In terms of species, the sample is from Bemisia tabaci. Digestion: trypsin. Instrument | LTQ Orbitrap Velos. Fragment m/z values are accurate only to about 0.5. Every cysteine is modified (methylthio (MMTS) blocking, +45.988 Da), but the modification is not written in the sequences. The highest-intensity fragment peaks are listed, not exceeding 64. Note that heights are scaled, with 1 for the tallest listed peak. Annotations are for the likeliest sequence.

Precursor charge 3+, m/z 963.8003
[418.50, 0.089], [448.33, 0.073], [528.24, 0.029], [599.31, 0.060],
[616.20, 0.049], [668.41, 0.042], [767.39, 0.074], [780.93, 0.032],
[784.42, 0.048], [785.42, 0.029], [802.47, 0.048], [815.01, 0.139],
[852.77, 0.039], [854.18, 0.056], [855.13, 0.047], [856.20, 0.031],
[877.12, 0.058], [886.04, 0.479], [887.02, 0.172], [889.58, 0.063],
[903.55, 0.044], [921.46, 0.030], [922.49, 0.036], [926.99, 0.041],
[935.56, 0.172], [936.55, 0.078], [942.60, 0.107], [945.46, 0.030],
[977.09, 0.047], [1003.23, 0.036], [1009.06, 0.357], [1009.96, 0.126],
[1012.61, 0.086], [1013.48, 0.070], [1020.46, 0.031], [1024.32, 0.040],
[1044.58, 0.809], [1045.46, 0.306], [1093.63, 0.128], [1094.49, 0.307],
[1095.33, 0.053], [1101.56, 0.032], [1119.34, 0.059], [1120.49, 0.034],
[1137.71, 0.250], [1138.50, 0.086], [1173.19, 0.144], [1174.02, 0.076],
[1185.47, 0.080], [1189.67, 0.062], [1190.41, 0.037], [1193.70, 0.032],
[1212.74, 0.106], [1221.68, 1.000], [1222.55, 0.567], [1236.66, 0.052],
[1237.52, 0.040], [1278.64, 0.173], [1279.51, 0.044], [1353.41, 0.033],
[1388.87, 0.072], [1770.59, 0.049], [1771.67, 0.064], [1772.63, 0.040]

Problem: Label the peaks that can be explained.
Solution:
418.50  y4
921.46  y8
1093.63  y10
780.93  y14^2
886.04  y16^2
935.56  y17^2
1009.06  y18^2
1044.58  y19^2
1094.49  y20^2
1137.71  y21^2
1173.19  y22^2
1221.68  y23^2
815.01  y23^3
1278.64  y24^2
448.33  b4
802.47  b8
1020.46  b10
1236.66  b23^2
903.55  y8-18
877.12  y16-18^2
599.31  b6-17
784.42  b8-18
1212.74  y11-18 or y23-18^2

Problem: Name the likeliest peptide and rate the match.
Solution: IGYNPASVAFVPISGWHGDNM(ox)LEPSSK (99%)

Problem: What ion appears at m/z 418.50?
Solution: Ion y4 is the peak at m/z 418.50: the last 4 residues (PSSK), charge 1+.